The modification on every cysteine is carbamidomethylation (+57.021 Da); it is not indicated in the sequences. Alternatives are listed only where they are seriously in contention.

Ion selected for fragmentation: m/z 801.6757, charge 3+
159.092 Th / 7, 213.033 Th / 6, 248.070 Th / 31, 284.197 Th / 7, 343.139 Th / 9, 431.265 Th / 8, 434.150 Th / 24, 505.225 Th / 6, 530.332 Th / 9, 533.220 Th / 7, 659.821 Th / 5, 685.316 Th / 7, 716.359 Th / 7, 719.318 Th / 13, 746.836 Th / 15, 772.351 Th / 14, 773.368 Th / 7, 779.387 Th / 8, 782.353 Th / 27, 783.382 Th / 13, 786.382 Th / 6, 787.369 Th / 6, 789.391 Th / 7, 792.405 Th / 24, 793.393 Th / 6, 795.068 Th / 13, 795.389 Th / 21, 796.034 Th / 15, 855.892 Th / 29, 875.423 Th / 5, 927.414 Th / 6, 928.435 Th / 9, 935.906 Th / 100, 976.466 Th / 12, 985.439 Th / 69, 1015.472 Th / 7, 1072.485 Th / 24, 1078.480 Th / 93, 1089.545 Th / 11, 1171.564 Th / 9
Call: SCWVCFATDEDDRTAEWVR
Confidence: fairly confident, 90%
PTMs: only the fixed ones | Elemental formula: C102H147N29O35S2 | Intensity explained: 60% | Backbone bonds with an ion: 6 of 18 | Observed mass: 2402.005 Da | Residues whose order the peaks leave open: S1-C2, T8-R19
Explained peaks:
159.09 immonium W
248.07 b2
434.15 b3
505.23 a4
533.22 b4
719.32 y17^3+
746.84 y12^2+
782.35 y13^2+
855.89 y14^2+
935.91 y15^2+
985.44 y16^2+
1078.48 y17^2+

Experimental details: Experimental condition: run type: standard. Ion dissociation was performed by HCD. Material: synthetic peptides.